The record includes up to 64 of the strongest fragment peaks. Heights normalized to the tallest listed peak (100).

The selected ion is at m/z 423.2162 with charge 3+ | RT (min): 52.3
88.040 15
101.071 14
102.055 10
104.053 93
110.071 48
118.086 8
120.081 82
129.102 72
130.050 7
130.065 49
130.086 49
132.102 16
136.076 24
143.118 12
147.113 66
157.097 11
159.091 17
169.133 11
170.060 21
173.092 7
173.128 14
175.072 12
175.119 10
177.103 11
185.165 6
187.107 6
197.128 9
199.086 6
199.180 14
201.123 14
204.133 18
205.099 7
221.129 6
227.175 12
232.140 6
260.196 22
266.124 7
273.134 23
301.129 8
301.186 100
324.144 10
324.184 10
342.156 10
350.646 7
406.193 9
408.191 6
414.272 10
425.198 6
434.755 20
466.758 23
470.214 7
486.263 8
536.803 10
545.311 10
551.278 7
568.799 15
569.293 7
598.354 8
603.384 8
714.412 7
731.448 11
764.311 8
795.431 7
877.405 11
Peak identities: 147.11 [y1 +K]; 260.20 [y2 +L]; 795.43 [y6]; 466.76 [y7²⁺ +H]; 568.80 [y9²⁺ +GF]; 301.13 [b5²⁺]; 129.10 [y1-H2O]; 130.09 [y1-NH3]; 603.38 [y5-CH4SO]; 731.45 [y6-CH4SO]; 434.76 [y7-CH4SO²⁺]; 536.80 [y9-CH4SO²⁺]; 342.16 [int(GFH)]; 408.19 [int(M[Oxidation]FL)]; 470.21 [int(GFHQ)]; 101.07 [Q immonium]; 104.05 [M immonium]; 110.07 [H immonium]; 120.08 [F immonium]
First choice: MGFHQM[Oxidation]FLLK (0.99)
Intensity explained: 48%; Backbone bonds with an ion: 6 of 9; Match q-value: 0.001; From protein: Nuclear transport factor 2 (NUTF2, P61970); Residues: 97-106; Order not shown by the fragments: G2-F3, M6-L8

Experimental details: This sample is of Homo sapiens origin. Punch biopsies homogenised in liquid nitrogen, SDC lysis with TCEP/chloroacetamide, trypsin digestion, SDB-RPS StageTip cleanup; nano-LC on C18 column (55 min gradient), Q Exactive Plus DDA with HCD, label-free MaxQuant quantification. Peptides were generated by digestion with trypsin. Fragment ions were generated by HCD.